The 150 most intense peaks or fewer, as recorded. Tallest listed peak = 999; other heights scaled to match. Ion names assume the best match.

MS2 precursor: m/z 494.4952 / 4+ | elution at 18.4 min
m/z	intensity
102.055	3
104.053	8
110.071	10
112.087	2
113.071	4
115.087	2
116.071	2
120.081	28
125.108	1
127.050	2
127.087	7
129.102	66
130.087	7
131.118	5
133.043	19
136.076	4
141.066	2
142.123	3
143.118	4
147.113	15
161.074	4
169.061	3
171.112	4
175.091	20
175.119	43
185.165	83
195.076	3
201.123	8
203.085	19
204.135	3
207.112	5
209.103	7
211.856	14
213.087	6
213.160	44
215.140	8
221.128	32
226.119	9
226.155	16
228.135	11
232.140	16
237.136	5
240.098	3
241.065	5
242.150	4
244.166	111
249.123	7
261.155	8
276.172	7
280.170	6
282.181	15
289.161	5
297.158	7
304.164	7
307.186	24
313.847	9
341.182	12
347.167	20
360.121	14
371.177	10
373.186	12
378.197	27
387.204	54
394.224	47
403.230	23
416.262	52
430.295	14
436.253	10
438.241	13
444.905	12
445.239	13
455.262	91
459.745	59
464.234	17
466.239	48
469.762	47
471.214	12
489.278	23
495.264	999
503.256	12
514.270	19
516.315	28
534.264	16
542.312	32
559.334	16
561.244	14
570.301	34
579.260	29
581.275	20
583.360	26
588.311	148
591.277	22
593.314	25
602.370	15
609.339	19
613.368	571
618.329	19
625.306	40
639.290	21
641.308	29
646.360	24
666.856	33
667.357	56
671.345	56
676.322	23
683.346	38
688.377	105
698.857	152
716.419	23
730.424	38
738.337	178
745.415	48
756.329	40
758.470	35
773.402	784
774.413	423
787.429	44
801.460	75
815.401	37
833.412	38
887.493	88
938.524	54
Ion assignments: y1 at 147.11, y2 at 244.17, y4 at 455.26, y4++ at 228.14, y5 at 583.36, y6 at 730.42, y7 at 801.46, y8 at 938.52, y8++ at 469.76, y12++ at 698.86, y12+++ at 466.24, b5 at 579.26, y1-H2O at 129.10, y1-NH3 at 130.09, y2-H2O at 226.16, y3-NH3 at 341.18, y4-NH3 at 438.24, y12-CH4SO++ at 666.86, b5-H2O at 561.24, imm. M at 104.05, imm. H at 110.07, imm. F at 120.08
Peptide: DGMKFPDM(+15.99)VHAFKPNPK
Probability: 99%
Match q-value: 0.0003; Protein match: catalase (PPAR00522_LOCUS17514, A0A7S0VC05); Position in protein: 34-50; Order taken from the database: D1-F5, P6-V9, P14-N15

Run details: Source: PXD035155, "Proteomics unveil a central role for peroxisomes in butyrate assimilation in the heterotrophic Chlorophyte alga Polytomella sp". The specimen is from Polytomella sp. SAG 198.80. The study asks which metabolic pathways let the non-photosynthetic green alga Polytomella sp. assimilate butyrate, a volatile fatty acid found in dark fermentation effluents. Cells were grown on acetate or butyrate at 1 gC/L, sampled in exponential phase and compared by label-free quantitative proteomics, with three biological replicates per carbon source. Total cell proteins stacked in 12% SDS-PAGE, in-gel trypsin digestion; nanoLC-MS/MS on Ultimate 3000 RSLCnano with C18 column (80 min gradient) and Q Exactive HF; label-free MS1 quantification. The sample: strain: SAG 198.80; material: cells; medium: HBP medium with butyrate (1 gC/L); time: exponential growth phase. Enzyme used for proteolysis: trypsin. Data acquired on Q Exactive HF.